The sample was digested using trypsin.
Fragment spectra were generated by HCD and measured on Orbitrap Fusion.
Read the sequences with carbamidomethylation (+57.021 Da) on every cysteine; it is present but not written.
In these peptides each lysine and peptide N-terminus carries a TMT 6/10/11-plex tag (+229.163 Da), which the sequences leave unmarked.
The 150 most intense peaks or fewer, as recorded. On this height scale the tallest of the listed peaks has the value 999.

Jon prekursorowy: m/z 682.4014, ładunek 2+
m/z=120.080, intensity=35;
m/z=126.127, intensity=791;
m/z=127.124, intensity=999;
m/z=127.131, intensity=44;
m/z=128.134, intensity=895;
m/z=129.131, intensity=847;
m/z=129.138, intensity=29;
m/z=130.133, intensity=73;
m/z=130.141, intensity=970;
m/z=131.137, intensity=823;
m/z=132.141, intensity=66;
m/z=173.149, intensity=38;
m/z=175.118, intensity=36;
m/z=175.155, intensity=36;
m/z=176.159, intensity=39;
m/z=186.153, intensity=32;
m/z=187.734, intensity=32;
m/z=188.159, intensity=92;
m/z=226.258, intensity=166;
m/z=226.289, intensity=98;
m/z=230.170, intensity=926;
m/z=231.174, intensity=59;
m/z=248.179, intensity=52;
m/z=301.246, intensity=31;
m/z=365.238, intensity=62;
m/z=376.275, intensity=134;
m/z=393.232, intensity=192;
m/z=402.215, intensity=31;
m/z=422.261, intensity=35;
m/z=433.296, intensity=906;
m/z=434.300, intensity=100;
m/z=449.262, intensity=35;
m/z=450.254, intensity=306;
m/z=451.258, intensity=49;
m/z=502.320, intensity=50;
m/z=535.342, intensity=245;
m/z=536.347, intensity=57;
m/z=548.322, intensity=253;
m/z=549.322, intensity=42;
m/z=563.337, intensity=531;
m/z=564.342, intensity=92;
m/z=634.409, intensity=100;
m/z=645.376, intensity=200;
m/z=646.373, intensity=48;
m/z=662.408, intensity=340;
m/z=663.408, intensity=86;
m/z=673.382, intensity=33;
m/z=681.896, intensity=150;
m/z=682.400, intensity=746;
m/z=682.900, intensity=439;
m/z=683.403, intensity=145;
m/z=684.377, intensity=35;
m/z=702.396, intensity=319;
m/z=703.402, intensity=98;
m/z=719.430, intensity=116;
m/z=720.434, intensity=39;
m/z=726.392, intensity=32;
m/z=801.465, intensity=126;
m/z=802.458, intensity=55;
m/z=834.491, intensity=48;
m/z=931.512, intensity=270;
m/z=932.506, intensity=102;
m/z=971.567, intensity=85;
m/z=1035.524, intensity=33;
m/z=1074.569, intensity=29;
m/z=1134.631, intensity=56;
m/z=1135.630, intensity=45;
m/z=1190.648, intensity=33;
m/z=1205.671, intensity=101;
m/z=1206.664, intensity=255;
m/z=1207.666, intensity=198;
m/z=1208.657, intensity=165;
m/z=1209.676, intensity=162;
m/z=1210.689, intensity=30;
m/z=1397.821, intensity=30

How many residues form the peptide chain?
Peptide length = 9 residues.

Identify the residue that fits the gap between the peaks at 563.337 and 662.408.
The gap equals 99.071 and corresponds to valine (V), which has a residue mass of 99.068.

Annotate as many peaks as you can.
m/z 376.28: y1 +K
m/z 433.30: y2 +G
m/z 548.32: y3 +N(deam)
m/z 645.38: y4 +P
m/z 702.40: y5 +G
m/z 801.47: y6 +V
m/z 971.57: y8 +GL
m/z 393.23: b1 +Y
m/z 450.25: b2 +G
m/z 563.34: b3 +L
m/z 662.41: b4 +V
m/z 719.43: b5 +G
m/z 931.51: b7 +PN(deam)
m/z 449.26: y7-NH3(2+)
m/z 365.24: a1
m/z 422.26: a2
m/z 535.34: a3
m/z 634.41: a4
m/z 682.40: precursor(2+)
m/z 230.17: cleaved tag
m/z 126.13: reporter ion
m/z 127.12: reporter ion
m/z 127.13: reporter ion
m/z 128.13: reporter ion
m/z 129.13: reporter ion
m/z 129.14: reporter ion
m/z 130.13: reporter ion
m/z 130.14: reporter ion
m/z 131.14: reporter ion
m/z 132.14: reporter ion iso1
m/z 231.17: cleaved tag iso1
m/z 434.30: y2 iso1
m/z 451.26: b2 iso1
m/z 536.35: a3 iso1
m/z 549.32: y3 iso1
m/z 564.34: b3 iso1
m/z 663.41: b4 iso1
m/z 682.90: precursor(2+) iso1
m/z 683.40: precursor(2+) iso2
m/z 703.40: y5 iso1
m/z 720.43: b5 iso1

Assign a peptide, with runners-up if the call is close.
YGLVGPN(deam)GK
Posterior probability: 0.99

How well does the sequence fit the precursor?
m/z (calc) = 682.4029; error = -2.2 ppm.